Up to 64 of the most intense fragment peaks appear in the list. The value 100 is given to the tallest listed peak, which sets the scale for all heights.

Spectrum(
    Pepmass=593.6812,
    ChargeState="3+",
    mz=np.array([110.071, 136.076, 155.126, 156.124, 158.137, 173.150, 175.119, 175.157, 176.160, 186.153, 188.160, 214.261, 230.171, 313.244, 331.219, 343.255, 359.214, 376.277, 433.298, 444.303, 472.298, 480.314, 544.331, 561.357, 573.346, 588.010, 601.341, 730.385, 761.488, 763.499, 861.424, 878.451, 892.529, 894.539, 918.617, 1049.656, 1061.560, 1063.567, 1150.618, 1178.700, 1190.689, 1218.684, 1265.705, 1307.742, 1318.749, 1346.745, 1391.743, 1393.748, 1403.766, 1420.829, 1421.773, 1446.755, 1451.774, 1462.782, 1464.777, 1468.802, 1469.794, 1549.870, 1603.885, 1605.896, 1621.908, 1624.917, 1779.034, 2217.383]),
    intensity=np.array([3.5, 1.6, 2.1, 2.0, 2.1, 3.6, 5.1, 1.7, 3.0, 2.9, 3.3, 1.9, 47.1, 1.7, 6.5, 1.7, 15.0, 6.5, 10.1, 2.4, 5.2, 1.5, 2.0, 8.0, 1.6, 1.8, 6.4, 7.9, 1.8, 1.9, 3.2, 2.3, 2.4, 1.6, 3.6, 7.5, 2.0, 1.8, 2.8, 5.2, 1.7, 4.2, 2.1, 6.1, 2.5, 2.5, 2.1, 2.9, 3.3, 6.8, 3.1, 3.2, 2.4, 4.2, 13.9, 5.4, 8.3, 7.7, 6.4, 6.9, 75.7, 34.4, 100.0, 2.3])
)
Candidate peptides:
1) (tmt)-EIEEMK(tmt)QGK(tmt) (confidence 99%)
Mods: a TMT 6/10/11-plex tag on the N-terminus, a TMT 6/10/11-plex tag on K6 and a TMT 6/10/11-plex tag on K9 | Chemical formula: C69[13C]12H138N15[15N]3O23S | Calculated mass: 1778.0217 Da | Mass error: +0.1 ppm | Matched intensity: 53% | Bond coverage: 8 of 8 | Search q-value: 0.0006 | Organism: Homo sapiens | Measured neutral mass: 1778.022 Da
Explained peaks: parent = 1779.034; tag ion = 230.171; b1 = 359.214; y2 = 433.298; y3 = 561.357; b4 = 730.385; y5 = 1049.656; y8 = 1420.829; y1 = 376.277; a1 = 331.219; b3 = 601.341; y7 = 1307.742; y6 = 1178.700; b2 = 472.298; b6 = 1218.684; y4 = 918.617; b8 = 1403.766; b5 = 861.424; b7 = 1346.745; a7 = 1318.749; a2 = 444.303; y3-NH3 = 544.331; parent-NH3 3+ = 588.010; a6 = 1190.689; a3 = 573.346

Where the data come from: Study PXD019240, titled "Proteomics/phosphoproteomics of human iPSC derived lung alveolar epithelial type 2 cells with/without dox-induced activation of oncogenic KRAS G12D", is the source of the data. Sample species: Homo sapiens. Sample details: strain: iPSC line with NKX2-1 GFP and SFTPC tdTomato reporters; material: iPSC-derived alveolar epithelial type 2 cells; genotype: doxycycline-inducible KRAS G12D in AAVS1; extract: whole proteome; tmt mix: doxycycline vs vehicle. The proteins were cleaved with trypsin. Instrument used: Q Exactive HF-X. Fragment peaks have been charge-reduced to 1+ wherever their charge could be determined.